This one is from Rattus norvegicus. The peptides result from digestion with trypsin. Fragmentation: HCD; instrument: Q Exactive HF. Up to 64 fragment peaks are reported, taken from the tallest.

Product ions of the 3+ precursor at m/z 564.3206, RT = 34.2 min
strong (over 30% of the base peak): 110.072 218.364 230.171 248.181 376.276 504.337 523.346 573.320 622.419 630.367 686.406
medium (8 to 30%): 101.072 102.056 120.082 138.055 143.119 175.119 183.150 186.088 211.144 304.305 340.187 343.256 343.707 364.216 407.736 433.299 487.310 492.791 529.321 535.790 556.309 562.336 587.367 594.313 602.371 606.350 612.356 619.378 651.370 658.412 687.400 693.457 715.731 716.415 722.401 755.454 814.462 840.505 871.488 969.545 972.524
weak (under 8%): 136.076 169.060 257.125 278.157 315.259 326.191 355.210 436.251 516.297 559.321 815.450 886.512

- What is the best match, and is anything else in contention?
  [TMT6plex]-IEGTPLEAM[Oxidation]QK[TMT6plex], probability 0.99

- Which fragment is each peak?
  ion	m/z
y1	376.28
y2	504.34
y3	651.37
y3^2+	326.19
y4	722.40
b1	343.26
b3	529.32
b4	630.37
b6	840.51
b7	969.55
y2-17	487.31
y4-64	658.41
b4-18	612.36
a1	315.26
a4	602.37
PLE internal	340.19
immonium Q	101.07
immonium E	102.06
intact tag	230.17

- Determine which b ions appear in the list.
  b1, b3, b4, b6 and b7.

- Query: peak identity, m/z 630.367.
  The m/z 630.367 peak is b4, meaning the first 4 residues (IEGT), charge 1+.